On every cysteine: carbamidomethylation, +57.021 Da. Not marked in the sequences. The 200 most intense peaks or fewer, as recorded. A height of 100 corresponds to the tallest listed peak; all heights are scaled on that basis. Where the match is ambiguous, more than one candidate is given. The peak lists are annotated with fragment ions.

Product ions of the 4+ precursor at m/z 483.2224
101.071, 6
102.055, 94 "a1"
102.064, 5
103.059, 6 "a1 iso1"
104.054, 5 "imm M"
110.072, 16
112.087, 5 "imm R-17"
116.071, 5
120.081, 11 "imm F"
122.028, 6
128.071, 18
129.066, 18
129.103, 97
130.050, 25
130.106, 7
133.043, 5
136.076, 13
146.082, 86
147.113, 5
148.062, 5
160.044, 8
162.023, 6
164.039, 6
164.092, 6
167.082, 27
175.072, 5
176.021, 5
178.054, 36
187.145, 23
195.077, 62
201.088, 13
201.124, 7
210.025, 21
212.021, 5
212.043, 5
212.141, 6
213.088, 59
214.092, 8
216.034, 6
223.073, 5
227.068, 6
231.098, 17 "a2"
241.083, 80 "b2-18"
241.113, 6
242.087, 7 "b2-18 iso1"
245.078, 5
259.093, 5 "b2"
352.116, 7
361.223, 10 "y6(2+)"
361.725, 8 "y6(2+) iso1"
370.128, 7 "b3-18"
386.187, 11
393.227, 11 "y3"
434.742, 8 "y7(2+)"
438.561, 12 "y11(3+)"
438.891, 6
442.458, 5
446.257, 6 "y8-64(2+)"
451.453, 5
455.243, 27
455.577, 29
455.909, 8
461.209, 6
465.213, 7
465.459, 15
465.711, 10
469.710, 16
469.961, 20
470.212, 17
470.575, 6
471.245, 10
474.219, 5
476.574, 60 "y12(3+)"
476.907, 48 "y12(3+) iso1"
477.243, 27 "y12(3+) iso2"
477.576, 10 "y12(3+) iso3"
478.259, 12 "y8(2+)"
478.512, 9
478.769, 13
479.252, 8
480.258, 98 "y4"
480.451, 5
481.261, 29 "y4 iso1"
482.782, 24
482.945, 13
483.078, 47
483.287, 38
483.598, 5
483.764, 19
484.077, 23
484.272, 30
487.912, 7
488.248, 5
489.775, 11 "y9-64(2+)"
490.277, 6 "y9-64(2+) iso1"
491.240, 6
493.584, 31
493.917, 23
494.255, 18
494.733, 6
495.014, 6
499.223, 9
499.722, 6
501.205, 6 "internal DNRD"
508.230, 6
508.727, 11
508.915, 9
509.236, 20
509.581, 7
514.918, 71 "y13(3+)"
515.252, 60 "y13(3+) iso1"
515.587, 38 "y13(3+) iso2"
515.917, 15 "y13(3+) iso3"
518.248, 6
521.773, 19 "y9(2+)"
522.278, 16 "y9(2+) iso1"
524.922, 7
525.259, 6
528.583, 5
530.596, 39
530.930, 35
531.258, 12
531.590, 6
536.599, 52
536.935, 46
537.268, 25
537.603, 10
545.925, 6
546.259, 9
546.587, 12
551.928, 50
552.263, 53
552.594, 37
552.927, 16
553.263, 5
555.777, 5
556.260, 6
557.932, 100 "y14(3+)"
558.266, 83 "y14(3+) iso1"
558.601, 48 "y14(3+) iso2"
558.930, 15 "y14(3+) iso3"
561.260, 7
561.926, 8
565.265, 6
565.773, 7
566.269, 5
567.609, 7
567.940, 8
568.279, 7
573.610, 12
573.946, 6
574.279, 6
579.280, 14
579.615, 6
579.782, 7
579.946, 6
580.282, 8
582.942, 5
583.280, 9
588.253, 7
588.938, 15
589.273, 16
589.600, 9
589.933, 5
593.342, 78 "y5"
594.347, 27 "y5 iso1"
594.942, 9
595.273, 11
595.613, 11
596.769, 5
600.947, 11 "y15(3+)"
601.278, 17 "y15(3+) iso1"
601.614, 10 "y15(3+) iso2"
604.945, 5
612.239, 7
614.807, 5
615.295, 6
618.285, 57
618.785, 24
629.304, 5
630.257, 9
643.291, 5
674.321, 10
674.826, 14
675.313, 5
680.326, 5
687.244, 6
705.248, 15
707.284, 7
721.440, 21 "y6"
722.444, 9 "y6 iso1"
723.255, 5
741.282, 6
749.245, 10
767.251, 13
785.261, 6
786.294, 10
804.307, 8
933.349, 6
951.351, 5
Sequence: EEEDNRDSSM[+15.9949]KLSFRA - firm, 99%
PTMs: oxidation on M10; Elemental formula: C77H124N24O32S; Theoretical neutral mass: 1928.8534 Da; Intensity explained: 36%; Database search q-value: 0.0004; Source protein: Chromogranin-A (CHGA, P10645); Protein's organism: Homo sapiens

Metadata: The sample under study is from Homo sapiens. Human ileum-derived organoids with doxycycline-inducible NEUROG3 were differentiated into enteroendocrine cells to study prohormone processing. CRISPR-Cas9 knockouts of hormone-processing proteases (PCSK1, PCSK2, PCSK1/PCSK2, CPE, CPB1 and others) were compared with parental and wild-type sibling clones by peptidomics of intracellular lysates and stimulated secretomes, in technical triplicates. The sample: genotype: wild type. Measurement was carried out with no protease digestion. Mass spectrometer used: Orbitrap Exploris 480.